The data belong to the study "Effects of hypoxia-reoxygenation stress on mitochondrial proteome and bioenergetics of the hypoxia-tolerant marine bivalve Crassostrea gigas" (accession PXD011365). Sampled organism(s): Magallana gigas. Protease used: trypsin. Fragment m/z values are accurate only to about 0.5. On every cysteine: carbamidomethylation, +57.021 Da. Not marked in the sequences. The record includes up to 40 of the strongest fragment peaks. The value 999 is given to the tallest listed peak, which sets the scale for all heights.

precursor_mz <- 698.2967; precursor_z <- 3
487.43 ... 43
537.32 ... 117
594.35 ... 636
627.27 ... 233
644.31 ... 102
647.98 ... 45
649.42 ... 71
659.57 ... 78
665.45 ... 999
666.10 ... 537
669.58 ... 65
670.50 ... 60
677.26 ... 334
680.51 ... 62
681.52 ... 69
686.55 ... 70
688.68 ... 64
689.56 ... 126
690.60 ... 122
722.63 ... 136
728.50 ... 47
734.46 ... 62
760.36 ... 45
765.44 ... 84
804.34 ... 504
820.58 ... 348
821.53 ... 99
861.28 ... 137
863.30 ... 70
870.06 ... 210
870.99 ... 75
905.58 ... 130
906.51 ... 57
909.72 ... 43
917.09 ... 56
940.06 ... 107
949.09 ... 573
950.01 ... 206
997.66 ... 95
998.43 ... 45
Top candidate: VPSAVGDEYSDYDHM(+15.99)YTK
Estimated confidence: probable, 90%
Mods: oxidation on M15; Molecular formula: C91H129N21O34S; Theoretical neutral mass: 2091.8732 Da; Error: -2.3 ppm; Bond coverage: 7 of 17; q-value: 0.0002; Residues the ladder does not order: G6-D7, E8-D11, Y12-K18
Peaks accounted for:
y(7)^2 487.43
y(17)^3 665.45
y(11)^2 734.46
y(13)^2 820.58
y(14)^2 870.06
y(15)^2 905.58
y(16)-H2O^2 940.06
y(16)^2 949.09
y(17)^2 997.66